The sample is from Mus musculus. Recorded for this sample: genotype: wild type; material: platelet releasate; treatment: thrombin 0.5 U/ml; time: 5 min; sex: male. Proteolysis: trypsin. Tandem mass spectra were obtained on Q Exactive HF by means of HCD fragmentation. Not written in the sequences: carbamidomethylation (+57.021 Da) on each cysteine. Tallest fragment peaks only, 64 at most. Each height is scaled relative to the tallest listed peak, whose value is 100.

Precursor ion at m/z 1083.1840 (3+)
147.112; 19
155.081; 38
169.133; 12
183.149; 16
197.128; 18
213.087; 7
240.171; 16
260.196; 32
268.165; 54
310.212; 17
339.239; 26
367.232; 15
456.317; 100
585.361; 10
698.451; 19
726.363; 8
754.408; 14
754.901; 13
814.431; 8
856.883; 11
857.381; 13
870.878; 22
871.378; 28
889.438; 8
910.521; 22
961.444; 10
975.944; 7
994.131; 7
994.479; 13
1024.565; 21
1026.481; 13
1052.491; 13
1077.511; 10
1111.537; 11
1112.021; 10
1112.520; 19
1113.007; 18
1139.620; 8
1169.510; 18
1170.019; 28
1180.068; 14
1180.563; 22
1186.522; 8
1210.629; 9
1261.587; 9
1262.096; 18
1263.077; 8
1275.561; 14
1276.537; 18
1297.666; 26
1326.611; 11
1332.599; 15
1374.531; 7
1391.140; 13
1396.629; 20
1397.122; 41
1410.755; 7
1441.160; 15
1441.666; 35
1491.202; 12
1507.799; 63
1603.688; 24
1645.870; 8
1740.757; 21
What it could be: {"GPIVTEEYHCASCVHPISADNPDLEPVLK": "99%"}
Molecular formula: C141H219N37O47S2
Monoisotopic mass: 3246.5325 Da
Backbone bonds with an ion: 19 of 28
Protein match: HMW kininogen-II (Kng2, Q6S9I3)
Protein positions: 132-160
Organism: Mus musculus
Residues the ladder does not order: G1-P2, T5-E7, A11-V14, A19-D20, P22-D23, P26-V27
Annotated peaks: 147.112 = y1+; 155.081 = b2+; 169.133 = int. PV-CO; 197.128 = int. PV; 213.087 = int. PD; 240.171 = a3+; 260.196 = y2+; 268.165 = b3+; 310.212 = int. PIV; 339.239 = a4+; 367.232 = b4+; 456.317 = y4+; 585.361 = y5+; 698.451 = y6+; 726.363 = b7+; 754.408 = y14++; 814.431 = y15-NH3++; 870.878 = b15++; 871.378 = b15++ M+1; 889.438 = b8+; 910.521 = y8+; 975.944 = b17++; 994.131 = y26+++; 1024.565 = y9+; 1026.481 = b9+; 1077.511 = prec-NH3+++; 1111.537 = y20++; 1169.510 = b21++; 1170.019 = b21++ M+1; 1180.068 = y21++; 1180.563 = y21++ M+1; 1186.522 = b10+; 1210.629 = y11+; 1261.587 = y22++; 1262.096 = y22++ M+1; 1275.561 = b23++; 1297.666 = y12+; 1396.629 = b25++; 1397.122 = b25++ M+1; 1410.755 = y13+; 1441.160 = y25++; 1441.666 = y25++ M+1; 1507.799 = y14+; 1603.688 = b14+; 1740.757 = b15+